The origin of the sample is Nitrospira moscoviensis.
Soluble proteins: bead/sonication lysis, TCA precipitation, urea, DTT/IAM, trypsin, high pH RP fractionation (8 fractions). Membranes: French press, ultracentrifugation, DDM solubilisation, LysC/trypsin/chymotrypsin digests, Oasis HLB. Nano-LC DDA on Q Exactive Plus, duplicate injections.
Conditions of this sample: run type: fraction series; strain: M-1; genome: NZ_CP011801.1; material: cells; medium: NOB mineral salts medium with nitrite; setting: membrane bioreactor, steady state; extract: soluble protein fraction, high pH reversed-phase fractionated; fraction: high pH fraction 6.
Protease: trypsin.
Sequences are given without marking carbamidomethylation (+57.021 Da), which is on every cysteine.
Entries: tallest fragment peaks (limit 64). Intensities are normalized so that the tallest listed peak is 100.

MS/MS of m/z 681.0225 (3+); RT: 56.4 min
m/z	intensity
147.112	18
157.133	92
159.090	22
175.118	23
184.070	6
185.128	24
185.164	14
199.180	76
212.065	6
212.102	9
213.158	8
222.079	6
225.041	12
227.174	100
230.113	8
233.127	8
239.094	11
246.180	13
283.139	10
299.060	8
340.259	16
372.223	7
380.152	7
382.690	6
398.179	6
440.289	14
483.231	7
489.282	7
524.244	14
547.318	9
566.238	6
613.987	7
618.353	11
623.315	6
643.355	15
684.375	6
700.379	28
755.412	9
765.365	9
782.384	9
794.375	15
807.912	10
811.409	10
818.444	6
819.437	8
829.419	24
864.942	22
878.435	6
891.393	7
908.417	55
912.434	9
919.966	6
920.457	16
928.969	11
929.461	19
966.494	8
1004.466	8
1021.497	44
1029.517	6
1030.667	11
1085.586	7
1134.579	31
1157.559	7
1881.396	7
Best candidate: AIQNTRPGQFVEGPGGWVK
ID confidence: 0.99
Mods: none
Elemental formula: C92H141N27O26
Precursor mass error: -4.1 ppm
Bonds covered: 10 of 18
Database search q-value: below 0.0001
Protein: DUF1318 domain-containing protein (NITMOv2_1007, A0A0K2G9B1)
Location: 91-109
Organism: Nitrospira moscoviensis
Annotation: 147.112 y1+ | 246.180 y2+ | 489.282 y4+ | 643.355 y6+ | 700.379 y7+ | 829.419 y8+ | 807.912 y15++ | 864.942 y16++ | 928.969 y17++ | 185.128 b2+ | 684.375 b6+ | 811.409 y8-H2O+ | 919.966 y17-H2O++ | 920.457 y17-NH3++ | 157.133 a2+ | 212.102 GPG internal | 283.139 PGQ internal | 398.179 PGGW internal | 159.090 immonium W
Probably co-isolated: ILIINNGVYGER (2+, m/z 680.88): 175.118 y1+ | 227.174 b2+ | 340.259 b3+ | 524.244 y4+ | 623.315 y5+ | 794.375 y7+ | 908.417 y8+ | 1021.497 y9+ | 1134.579 y10+